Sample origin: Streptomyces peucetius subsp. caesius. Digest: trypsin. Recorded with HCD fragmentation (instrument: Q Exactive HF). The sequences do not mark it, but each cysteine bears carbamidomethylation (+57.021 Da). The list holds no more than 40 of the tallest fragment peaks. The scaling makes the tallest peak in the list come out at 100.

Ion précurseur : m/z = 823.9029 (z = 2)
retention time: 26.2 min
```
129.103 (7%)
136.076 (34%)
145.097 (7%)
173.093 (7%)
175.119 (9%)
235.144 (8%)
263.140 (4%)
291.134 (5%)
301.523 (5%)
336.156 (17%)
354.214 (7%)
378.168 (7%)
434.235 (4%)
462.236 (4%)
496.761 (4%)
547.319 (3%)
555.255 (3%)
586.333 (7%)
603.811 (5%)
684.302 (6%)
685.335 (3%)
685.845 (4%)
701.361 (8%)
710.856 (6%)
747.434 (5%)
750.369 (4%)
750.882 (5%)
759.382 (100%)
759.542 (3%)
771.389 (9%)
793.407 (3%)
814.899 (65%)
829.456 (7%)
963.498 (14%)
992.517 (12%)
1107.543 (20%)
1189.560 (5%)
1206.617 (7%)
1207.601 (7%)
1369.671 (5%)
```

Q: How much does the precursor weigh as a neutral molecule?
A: Take the m/z, subtract 1.00728, multiply what remains by 2, and you get 1645.791 Da.

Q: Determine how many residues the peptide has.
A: Length: 15 residues.

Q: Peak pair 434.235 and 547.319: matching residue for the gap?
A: Here the gap is 113.084, a match for leucine or isoleucine (L/I) with its residue mass of 113.084.

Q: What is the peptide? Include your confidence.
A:
1. EPGREDSETVLTGTR, probability 0.99

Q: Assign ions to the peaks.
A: y1 = 175.119, y4 = 434.235, y5 = 547.319, y7 = 747.434, y9 = 963.498, y13++ = 710.856, y14++ = 759.382, b6 = 684.302, y11-H2O = 1189.560, y14-H2O++ = 750.369, prec-H2O++ = 814.899, int(PGRED) = 555.255